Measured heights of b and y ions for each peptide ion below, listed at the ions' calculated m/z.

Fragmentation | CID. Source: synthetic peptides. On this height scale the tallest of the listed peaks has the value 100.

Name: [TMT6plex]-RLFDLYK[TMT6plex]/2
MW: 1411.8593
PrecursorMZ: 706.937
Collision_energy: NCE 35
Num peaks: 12
376.276 14 y1
386.271 6 b1
499.355 2 b2
539.339 8 y2
646.424 6 b3
652.423 100 y3
761.451 95 b4
767.450 5 y4
874.535 4 b5
914.518 5 y5
1027.603 13 y6
1037.598 6 b6

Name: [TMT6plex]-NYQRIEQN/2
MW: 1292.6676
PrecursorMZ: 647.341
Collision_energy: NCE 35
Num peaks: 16
261.119 2 y2
344.213 11 b1
390.162 2 y3
396.222 13 b4(2+)
452.764 10 b5(2+)
503.246 13 y4
507.276 8 b2
517.285 98 b6(2+)
581.314 100 b7(2+)
635.335 10 b3
659.347 3 y5
787.406 5 y6
791.436 5 b4
904.520 3 b5
950.469 10 y7
1033.563 6 b6

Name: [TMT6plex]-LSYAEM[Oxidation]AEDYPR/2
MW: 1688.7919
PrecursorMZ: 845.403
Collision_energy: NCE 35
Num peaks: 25
272.172 4 y2
343.254 20 b1
375.674 1 y6(2+)
430.286 9 b2
435.235 100 y3
513.714 2 y8(2+)
550.262 15 y4
593.350 9 b3
630.764 1 y10(2+)
664.387 8 b4
674.280 3 y11(2+)
679.305 3 y5
750.342 6 y6
793.429 25 b5
897.377 9 y7
940.465 4 b6
1011.502 3 b7
1026.420 4 y8
1097.457 5 y9
1140.544 14 b8
1255.571 73 b9
1260.520 8 y10
1347.552 20 y11
1418.635 11 b10
1515.688 3 b11

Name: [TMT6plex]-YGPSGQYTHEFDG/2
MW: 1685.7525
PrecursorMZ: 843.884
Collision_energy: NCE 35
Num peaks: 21
393.234 3 b1
450.255 4 b2
570.733 2 y10(2+)
604.236 9 y5
610.799 24 b9(2+)
619.260 2 y11(2+)
634.340 4 b4
675.320 100 b10(2+)
691.361 3 b5
705.284 6 y6
748.854 43 b11(2+)
806.367 92 b12(2+)
819.420 13 b6
868.347 3 y7
982.483 19 b7
1053.427 1 y9
1083.531 32 b8
1140.459 6 y10
1220.590 7 b9
1237.512 1 y11
1294.533 2 y12

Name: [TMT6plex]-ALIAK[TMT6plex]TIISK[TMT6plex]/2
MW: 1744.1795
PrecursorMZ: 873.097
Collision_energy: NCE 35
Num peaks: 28
301.207 32 b1
376.276 54 y1
395.765 1 y5(2+)
414.291 76 b2
463.308 95 y2
478.339 4 b5(2+)
527.375 66 b3
528.863 28 b6(2+)
574.394 12 y6(2+)
576.392 69 y3
585.405 29 b7(2+)
598.413 35 b4
609.913 32 y7(2+)
641.947 28 b8(2+)
666.455 21 y8(2+)
685.463 19 b9(2+)
689.476 39 y4
722.997 38 y9(2+)
790.524 100 y5
955.670 70 b5
1056.718 35 b6
1147.781 55 y6
1169.802 58 b7
1218.819 100 y7
1282.886 97 b8
1331.903 49 y8
1369.918 42 b9
1444.987 27 y9

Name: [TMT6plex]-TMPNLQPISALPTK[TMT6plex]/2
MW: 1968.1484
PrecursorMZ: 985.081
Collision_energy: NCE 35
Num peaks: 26
331.218 10 b1
376.276 15 y1
462.258 28 b2
477.323 3 y2
574.376 97 y3
673.354 13 b4
687.460 22 y4
754.456 3 y12(2+)
758.497 22 y5
786.438 24 b5
819.976 2 y13(2+)
845.529 25 y6
914.497 95 b6
958.613 4 y7
1011.549 3 b7
1055.666 100 y8
1124.634 15 b8
1183.725 11 y9
1211.666 7 b9
1282.703 17 b10
1296.809 6 y10
1395.787 47 b11
1410.852 2 y11
1507.905 33 y12
1593.887 4 b13
1638.945 4 y13

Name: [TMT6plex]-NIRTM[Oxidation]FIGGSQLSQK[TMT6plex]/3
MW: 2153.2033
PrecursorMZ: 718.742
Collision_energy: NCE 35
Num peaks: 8
376.276 50 y1
504.334 33 y2
591.366 100 y3
704.450 67 y4
725.887 33 b11(2+)
782.429 50 b12(2+)
889.975 17 b14(2+)
1033.584 17 y8

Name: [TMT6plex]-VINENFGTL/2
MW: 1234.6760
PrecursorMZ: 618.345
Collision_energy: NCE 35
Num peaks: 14
233.150 18 y2
290.171 36 y3
329.239 9 b1
437.239 45 y4
442.323 27 b2
551.282 45 y5
556.366 36 b3
685.408 27 b4
794.368 18 y7
799.451 73 b5
907.452 9 y8
946.520 100 b6
1003.541 45 b7
1104.589 9 b8

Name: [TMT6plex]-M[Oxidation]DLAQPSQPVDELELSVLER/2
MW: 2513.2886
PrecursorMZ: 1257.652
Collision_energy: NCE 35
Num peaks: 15
492.233 7 b2
603.346 7 y5
605.317 7 b3
676.354 7 b4
716.430 14 y6
804.412 43 b5
958.557 14 y8
1069.552 14 y19(2+)
1087.599 57 y9
1116.556 21 b8
1202.626 14 y10
1398.747 43 y12
1427.704 29 b11
1710.891 100 y15
1909.987 7 y17

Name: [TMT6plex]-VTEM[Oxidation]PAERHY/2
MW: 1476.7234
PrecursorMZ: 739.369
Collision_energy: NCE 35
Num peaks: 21
319.140 12 y2
329.239 16 b1
338.164 1 y5(2+)
386.690 4 y6(2+)
430.286 11 b2
475.241 23 y3
524.729 4 y8(2+)
559.329 41 b3
575.253 5 y9(2+)
580.303 45 b8(2+)
604.284 7 y4
648.832 51 b9(2+)
675.321 21 y5
706.364 100 b4
772.374 25 y6
874.454 3 b6
919.409 20 y7
1003.497 12 b7
1048.452 4 y8
1149.499 21 y9
1159.598 9 b8

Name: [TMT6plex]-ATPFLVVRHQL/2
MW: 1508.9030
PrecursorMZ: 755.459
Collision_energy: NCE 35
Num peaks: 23
260.160 1 y2
301.207 28 b1
397.219 12 y3
402.255 36 b2
506.309 1 y8(2+)
553.320 11 y4
554.835 4 y9(2+)
557.353 27 b8(2+)
605.359 7 y10(2+)
625.882 35 b9(2+)
646.376 13 b4
652.389 14 y5
689.911 59 b10(2+)
751.457 3 y6
759.460 11 b5
858.529 21 b6
864.541 7 y7
957.597 14 b7
1011.610 4 y8
1108.663 100 y9
1113.698 14 b8
1209.710 30 y10
1250.757 3 b9